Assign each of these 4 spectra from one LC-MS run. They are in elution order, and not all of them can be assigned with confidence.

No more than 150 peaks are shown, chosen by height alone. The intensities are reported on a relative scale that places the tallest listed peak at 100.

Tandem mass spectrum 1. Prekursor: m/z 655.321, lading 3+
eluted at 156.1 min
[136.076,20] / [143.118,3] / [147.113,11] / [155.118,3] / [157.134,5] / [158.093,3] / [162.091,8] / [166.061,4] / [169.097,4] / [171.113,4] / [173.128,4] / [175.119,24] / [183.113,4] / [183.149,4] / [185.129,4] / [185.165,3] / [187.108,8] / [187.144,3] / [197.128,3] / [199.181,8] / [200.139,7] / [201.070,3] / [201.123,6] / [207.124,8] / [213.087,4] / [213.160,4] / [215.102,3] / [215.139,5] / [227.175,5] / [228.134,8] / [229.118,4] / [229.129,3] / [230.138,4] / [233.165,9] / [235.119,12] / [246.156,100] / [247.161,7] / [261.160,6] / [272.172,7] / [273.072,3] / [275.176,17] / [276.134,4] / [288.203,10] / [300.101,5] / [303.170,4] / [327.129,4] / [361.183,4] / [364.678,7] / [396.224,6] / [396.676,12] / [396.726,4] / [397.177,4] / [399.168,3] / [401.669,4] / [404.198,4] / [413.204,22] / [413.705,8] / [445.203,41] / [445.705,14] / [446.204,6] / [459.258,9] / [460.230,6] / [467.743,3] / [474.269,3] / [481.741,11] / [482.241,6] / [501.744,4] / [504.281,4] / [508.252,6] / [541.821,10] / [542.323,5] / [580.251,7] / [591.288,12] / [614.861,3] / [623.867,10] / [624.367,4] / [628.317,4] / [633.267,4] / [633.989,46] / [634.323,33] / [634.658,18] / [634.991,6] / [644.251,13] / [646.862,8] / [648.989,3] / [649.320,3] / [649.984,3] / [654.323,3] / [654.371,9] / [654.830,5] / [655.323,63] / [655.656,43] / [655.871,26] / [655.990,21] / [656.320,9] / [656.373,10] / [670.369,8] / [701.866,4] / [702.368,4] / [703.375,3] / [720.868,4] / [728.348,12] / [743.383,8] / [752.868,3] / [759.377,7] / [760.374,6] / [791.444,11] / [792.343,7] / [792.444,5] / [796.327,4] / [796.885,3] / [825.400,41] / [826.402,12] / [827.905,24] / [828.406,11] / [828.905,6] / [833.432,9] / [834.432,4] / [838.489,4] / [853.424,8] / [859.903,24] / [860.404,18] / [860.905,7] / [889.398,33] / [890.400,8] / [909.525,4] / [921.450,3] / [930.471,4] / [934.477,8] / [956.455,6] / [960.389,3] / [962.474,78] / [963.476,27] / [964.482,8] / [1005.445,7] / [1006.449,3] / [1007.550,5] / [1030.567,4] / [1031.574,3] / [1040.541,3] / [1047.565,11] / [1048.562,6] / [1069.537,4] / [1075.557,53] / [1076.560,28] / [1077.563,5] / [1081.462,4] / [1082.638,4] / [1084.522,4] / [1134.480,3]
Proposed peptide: [Delta:H(2)C(2)]-NYRPLYEIPHM[Oxidation]FDAR, 0.45
Explained peaks: 136.08 (Imm-Y) | 158.09 (y1-NH3+) | 175.12 (y1+) | 207.12 (internal PH-CO) | 229.13 (y2-NH3+) | 235.12 (internal PH) | 246.16 (y2+) | 247.16 (y2+ iso1) | 276.13 (a2+) | 361.18 (y3+) | 364.68 (y6-CH4SO++) | 396.68 (y6++) | 397.18 (y6++ iso1) | 413.20 (y7-CH4SO++) | 413.71 (y7-CH4SO++ iso1) | 445.20 (y7++) | 445.71 (y7++ iso1) | 446.20 (y7++ iso2) | 460.23 (b3+) | 481.74 (b7++) | 482.24 (b7++ iso1) | 501.74 (y8++) | 508.25 (y4+) | 591.29 (y5-CH4SO+) | 633.99 (precursor-CH4SO+++) | 634.32 (precursor-CH4SO+++ iso1) | 634.66 (precursor-CH4SO+++ iso2) | 634.99 (precursor-CH4SO+++ iso3) | 644.25 (internal PHM[Oxidation]FD) | 655.32 (precursor+++) | 655.66 (precursor+++ iso1) | 655.99 (precursor+++ iso2) | 656.32 (precursor+++ iso3) | 670.37 (b5+) | 720.87 (y12-CH4SO++) | 728.35 (y6-CH4SO+) | 752.87 (y12++) | 792.34 (y6+) | 825.40 (y7-CH4SO+) | 826.40 (y7-CH4SO+ iso1) | 833.43 (b6+) | 834.43 (b6+ iso1) | 859.90 (b13++) | 860.40 (b13++ iso1) | 860.91 (b13++ iso2) | 889.40 (y7+) | 890.40 (y7+ iso1) | 934.48 (a7+) | 962.47 (b7+) | 963.48 (b7+ iso1) | 964.48 (b7+ iso2) | 1047.57 (a8+) | 1048.56 (a8+ iso1) | 1075.56 (b8+) | 1076.56 (b8+ iso1) | 1077.56 (b8+ iso2)

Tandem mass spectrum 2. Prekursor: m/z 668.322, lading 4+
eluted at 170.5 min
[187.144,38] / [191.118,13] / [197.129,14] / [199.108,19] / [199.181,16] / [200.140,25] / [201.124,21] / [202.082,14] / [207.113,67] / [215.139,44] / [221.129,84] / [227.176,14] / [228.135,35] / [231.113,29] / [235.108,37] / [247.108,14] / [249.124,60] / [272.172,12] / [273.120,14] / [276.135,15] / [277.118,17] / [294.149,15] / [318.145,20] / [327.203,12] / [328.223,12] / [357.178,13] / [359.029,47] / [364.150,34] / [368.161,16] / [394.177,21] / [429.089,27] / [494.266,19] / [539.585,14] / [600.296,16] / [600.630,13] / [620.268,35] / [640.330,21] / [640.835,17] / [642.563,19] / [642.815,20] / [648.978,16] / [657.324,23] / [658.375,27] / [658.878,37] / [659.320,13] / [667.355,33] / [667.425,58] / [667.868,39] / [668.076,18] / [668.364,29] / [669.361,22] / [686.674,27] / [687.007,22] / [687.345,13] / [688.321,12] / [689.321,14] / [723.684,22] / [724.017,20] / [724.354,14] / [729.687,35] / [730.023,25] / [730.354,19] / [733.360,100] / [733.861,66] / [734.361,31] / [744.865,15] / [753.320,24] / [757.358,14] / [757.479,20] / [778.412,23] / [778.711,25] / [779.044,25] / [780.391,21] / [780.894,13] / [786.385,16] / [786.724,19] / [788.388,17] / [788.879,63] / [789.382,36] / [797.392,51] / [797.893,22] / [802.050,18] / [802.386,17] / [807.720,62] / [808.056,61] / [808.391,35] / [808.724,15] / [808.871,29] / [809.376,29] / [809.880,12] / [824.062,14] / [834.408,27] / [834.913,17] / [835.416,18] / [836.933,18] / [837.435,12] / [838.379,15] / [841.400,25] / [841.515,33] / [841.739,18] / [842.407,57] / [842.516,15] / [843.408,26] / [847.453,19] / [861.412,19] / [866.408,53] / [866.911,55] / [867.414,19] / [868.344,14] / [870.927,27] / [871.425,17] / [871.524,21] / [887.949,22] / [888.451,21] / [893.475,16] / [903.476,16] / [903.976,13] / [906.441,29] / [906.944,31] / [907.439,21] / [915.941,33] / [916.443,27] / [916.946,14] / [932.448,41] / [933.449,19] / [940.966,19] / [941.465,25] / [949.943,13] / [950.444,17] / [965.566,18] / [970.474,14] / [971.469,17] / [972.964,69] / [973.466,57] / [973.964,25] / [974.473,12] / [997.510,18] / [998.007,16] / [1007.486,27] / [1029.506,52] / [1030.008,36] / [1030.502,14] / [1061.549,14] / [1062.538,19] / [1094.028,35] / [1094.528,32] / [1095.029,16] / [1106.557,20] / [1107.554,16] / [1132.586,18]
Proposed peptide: FTSFELNVNELRTHLDQM[Oxidation]SSER via the M+1 peak, 0.99
PTMs: oxidation on M18
Explained peaks: 221.13 (a2+) | 231.11 (b2-H2O+) | 249.12 (b2+) | 318.15 (b3-H2O+) | 327.20 (internal LNV) | 357.18 (internal ELN) | 364.15 (internal SFE) | 368.16 (y6-H2O++) | 648.98 (y16+++) | 668.08 (precursor++++) | 686.67 (y17+++) | 687.01 (y17+++ iso1) | 687.35 (y17+++ iso2) | 688.32 (y11++) | 689.32 (y6-CH4SO+) | 729.69 (y18+++) | 730.02 (y18+++ iso1) | 730.35 (y18+++ iso2) | 744.87 (y12++) | 753.32 (y6+) | 778.71 (y19+++) | 779.04 (y19+++ iso1) | 807.72 (y20+++) | 808.06 (y20+++ iso1) | 808.39 (y20+++ iso2) | 808.72 (y20+++ iso3) | 834.41 (y14-CH4SO++) | 834.91 (y14-CH4SO++ iso1) | 835.42 (y14-CH4SO++ iso2) | 841.40 (y21+++) | 841.74 (y21+++ iso1) | 866.41 (y14++) | 866.91 (y14++ iso1) | 867.41 (y14++ iso2) | 868.34 (y7+) | 915.94 (y15++) | 916.44 (y15++ iso1) | 916.95 (y15++ iso2) | 940.97 (y16-CH4SO++) | 941.47 (y16-CH4SO++ iso1) | 972.96 (y16++) | 973.47 (y16++ iso1) | 973.96 (y16++ iso2) | 974.47 (y16++ iso3) | 997.51 (y17-CH4SO++) | 998.01 (y17-CH4SO++ iso1) | 1029.51 (y17++) | 1030.01 (y17++ iso1) | 1030.50 (y17++ iso2) | 1094.03 (y18++) | 1094.53 (y18++ iso1) | 1095.03 (y18++ iso2)

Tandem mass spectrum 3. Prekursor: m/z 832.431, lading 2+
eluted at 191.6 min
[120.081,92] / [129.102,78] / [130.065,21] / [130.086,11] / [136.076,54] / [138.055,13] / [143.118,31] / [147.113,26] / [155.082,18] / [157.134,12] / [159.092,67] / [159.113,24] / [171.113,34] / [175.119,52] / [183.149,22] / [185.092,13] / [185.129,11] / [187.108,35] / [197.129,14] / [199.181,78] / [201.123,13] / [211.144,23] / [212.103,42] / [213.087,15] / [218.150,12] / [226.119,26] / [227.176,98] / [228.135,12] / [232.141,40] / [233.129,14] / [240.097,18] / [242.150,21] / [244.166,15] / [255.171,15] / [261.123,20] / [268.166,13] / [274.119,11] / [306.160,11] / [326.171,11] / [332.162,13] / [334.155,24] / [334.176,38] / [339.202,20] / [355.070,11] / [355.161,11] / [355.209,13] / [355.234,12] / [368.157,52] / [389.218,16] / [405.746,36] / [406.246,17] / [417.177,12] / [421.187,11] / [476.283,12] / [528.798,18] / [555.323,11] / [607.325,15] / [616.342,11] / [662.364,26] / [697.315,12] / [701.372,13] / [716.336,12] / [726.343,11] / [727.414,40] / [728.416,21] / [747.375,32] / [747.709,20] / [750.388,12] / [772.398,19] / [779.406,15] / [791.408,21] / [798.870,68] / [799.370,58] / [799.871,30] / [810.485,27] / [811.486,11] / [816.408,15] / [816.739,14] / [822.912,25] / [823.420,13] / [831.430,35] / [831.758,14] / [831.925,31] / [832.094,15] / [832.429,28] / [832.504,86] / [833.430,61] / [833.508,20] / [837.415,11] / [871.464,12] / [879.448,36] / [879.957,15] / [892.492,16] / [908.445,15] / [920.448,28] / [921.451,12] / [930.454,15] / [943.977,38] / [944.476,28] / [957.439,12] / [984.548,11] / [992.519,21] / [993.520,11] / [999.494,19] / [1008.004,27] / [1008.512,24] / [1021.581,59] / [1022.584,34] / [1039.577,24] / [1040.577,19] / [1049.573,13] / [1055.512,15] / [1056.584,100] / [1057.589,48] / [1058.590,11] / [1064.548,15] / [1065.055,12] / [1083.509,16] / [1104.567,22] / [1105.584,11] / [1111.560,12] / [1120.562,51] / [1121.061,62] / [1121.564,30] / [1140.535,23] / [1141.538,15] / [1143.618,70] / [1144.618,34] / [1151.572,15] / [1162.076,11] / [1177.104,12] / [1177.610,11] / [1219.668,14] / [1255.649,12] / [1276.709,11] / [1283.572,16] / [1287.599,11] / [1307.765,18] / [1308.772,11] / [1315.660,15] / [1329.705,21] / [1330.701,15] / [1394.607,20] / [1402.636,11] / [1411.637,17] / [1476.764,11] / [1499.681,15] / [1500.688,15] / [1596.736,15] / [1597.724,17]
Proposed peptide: SVFWSPSGFLSLHAK via the M+1 peak, 0.90
PTMs: none | Source protein: WASH complex subunit 4 (SWIP, Q9VXH9) | Residues: 334-348
Explained peaks: 120.08 (Imm-F) | 129.10 (y1-H2O+) | 130.09 (y1-NH3+) | 147.11 (y1+) | 159.09 (Imm-W) | 159.11 (a2+) | 187.11 (b2+) | 201.12 (y2-NH3+) | 218.15 (y2+) | 334.18 (b3+) | 355.21 (y3+) | 421.19 (internal FWS) | 528.80 (y10++) | 555.32 (y5+) | 1056.58 (y10+) | 1057.59 (y10+ iso1) | 1058.59 (y10+ iso2) | 1143.62 (y11+) | 1144.62 (y11+ iso1) | 1329.71 (y12+) | 1330.70 (y12+ iso1) | 1476.76 (y13+)

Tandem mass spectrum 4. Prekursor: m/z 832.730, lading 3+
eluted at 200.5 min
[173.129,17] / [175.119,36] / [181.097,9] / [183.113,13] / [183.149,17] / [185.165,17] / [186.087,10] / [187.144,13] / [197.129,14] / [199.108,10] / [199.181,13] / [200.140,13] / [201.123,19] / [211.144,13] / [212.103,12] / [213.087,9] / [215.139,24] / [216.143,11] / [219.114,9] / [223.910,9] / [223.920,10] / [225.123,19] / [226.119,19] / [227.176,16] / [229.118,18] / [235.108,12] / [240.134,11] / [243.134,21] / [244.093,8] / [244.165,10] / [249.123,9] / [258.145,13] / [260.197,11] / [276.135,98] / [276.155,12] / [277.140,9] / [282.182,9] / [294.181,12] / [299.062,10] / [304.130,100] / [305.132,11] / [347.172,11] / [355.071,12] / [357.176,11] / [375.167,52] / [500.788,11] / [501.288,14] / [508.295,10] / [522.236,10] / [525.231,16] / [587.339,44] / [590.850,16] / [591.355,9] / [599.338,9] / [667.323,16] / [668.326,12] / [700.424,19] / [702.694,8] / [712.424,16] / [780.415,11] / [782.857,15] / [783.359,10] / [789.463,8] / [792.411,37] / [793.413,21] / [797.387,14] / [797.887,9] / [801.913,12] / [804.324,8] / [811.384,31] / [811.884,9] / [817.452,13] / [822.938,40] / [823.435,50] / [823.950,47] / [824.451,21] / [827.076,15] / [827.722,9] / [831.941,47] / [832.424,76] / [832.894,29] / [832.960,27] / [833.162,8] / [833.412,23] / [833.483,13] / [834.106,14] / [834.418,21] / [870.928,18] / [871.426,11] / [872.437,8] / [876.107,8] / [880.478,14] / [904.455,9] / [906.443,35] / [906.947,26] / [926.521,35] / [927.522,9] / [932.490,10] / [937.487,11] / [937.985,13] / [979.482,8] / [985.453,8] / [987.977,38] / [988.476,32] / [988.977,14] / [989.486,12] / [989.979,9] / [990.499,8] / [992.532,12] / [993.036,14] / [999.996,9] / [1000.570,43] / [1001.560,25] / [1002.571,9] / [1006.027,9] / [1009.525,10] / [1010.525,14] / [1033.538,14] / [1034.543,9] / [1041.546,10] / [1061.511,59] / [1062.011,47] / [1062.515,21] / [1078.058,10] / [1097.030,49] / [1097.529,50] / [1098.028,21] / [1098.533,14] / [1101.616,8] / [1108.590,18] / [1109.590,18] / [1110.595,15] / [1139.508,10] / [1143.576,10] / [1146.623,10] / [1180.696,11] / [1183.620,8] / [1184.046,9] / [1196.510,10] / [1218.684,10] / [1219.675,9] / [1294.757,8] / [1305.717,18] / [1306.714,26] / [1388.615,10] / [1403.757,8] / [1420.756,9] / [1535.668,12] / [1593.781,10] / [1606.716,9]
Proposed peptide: [Delta:H(2)C(2)]-NYAFYAFGTDHQEPELPTIEK, 0.80
Explained peaks: 258.15 (y2-H2O+) | 276.14 (a2+) | 276.16 (y2+) | 277.14 (a2+ iso1) | 304.13 (b2+) | 305.13 (b2+ iso1) | 347.17 (a3+) | 375.17 (b3+) | 522.24 (b4+) | 587.34 (y5+) | 700.42 (y6+) | 797.39 (y14++) | 797.89 (y14++ iso1) | 870.93 (y15++) | 871.43 (y15++ iso1) | 906.44 (y16++) | 906.95 (y16++ iso1) | 926.52 (y8+) | 927.52 (y8+ iso1) | 987.98 (y17++) | 988.48 (y17++ iso1) | 988.98 (y17++ iso2) | 989.49 (y17++ iso3) | 1061.51 (y18++) | 1062.01 (y18++ iso1) | 1062.52 (y18++ iso2) | 1097.03 (y19++) | 1097.53 (y19++ iso1) | 1098.03 (y19++ iso2) | 1098.53 (y19++ iso3) | 1183.62 (y10+) | 1593.78 (y14+)

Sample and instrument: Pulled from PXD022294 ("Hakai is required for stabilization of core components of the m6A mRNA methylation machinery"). Organism: Drosophila melanogaster. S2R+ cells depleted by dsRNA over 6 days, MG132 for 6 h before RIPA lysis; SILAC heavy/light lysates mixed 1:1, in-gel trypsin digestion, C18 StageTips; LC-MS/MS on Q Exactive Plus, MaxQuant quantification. Sample conditions: strain: S2R+; material: cells; genotype: control knockdown (lacZ dsRNA). The digest was prepared with trypsin. Recorded with HCD fragmentation (instrument: Q Exactive Plus).